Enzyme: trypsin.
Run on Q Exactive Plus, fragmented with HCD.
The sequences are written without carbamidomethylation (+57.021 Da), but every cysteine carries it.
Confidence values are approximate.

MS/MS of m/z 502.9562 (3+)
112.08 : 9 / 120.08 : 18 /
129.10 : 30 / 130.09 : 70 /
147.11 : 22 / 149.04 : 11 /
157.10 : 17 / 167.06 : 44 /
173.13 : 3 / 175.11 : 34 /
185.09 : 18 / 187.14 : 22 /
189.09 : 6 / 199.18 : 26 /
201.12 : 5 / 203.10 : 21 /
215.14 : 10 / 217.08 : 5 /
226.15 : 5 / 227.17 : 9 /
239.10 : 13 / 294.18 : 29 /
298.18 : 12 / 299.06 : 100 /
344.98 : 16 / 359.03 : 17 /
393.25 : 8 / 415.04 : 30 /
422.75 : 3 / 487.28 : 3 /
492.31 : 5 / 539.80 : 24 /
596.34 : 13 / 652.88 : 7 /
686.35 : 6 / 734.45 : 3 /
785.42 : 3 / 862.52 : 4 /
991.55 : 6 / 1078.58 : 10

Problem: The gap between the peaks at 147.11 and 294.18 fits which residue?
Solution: The gap comes to 147.07. The residue that fits is phenylalanine (F), residue mass 147.07.

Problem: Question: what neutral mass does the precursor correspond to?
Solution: Take the m/z, subtract 1.00728, multiply what remains by 3, and you get 1505.847 Da.

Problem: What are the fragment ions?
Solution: 147.11 (y1), 294.18 (y2), 393.25 (y3), 492.31 (y4), 734.45 (y6), 991.55 (y8), 1078.58 (y9), 539.80 (y9^2+), 596.34 (y10^2+), 652.88 (y11^2+), 203.10 (b2), 129.10 (y1-H2O), 130.09 (y1-NH3), 487.28 (y8-H2O^2+), 185.09 (b2-H2O), 298.18 (b3-H2O), 175.11 (a2), 173.13 (internal LS-CO), 187.14 (internal TL-CO), 189.09 (internal SE-CO), 199.18 (internal LL-CO), 201.12 (internal LS), 215.14 (internal TL), 217.08 (internal SE), 227.17 (internal LL), 120.08 (imm(F))

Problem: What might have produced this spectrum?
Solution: TTLLSEQNKVVFK
Probability correct: 99%

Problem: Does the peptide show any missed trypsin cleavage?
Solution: 1 altogether: after K9.